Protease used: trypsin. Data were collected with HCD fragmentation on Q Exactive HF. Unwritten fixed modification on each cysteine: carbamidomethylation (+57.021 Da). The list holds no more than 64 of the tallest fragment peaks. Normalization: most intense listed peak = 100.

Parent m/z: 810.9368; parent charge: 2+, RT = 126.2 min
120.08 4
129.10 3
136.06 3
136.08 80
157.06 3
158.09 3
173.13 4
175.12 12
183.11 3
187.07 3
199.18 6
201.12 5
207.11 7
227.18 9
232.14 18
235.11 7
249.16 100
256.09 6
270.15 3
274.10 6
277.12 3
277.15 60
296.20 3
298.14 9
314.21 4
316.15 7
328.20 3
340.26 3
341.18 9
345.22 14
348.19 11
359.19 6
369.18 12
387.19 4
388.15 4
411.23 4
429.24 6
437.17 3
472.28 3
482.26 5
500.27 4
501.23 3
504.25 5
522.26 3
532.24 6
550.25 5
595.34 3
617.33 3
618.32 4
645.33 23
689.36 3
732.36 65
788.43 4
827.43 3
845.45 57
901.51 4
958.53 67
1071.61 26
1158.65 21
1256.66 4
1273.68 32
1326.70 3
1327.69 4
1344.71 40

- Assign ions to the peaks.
  175.12: y1, 232.14: y2, 345.22: y3, 645.33: y6, 732.36: y7, 845.45: y8, 958.53: y9, 1071.61: y10, 1158.65: y11, 1273.68: y12, 1344.71: y13, 277.15: b2, 348.19: b3, 550.25: b5, 158.09: y1-NH3, 328.20: y3-NH3, 827.43: y8-H2O, 1326.70: y13-H2O, 1327.69: y13-NH3, 532.24: b5-H2O, 249.16: a2, 522.26: a5, 173.13: int(SI-CO), 183.11: int(SI-H2O), 187.07: int(AN(+0.98)), 199.18: int(IL-CO), 201.12: int(SI), 207.11: int(YA-CO), 227.18: int(IL), 235.11: int(YA), 256.09: int(AN(+0.98)S-H2O), 274.10: int(AN(+0.98)S), 296.20: int(SIL-H2O), 298.14: int(N(+0.98)SI-H2O), 314.21: int(SIL), 316.15: int(N(+0.98)SI), 340.26: int(ILL), 387.19: int(AN(+0.98)SI), 388.15: int(SGNE), 429.24: int(N(+0.98)SIL), 437.17: int(YAN(+0.98)S), 136.08: Y immonium

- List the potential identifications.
  #1 LYAN(+0.98)SILLSGNEIGR: secure, 99%

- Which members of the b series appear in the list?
  b2, b3 and b5.

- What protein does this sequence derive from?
  F-ATPase gamma subunit (CELE_Y69A2AR.18, Q95XJ0, Caenorhabditis elegans), residues 146 to 160.

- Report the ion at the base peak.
  m/z 249.16 = a2; the first 2 residues (LY), charge 1+, minus CO.

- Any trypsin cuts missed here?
  Zero missed sites.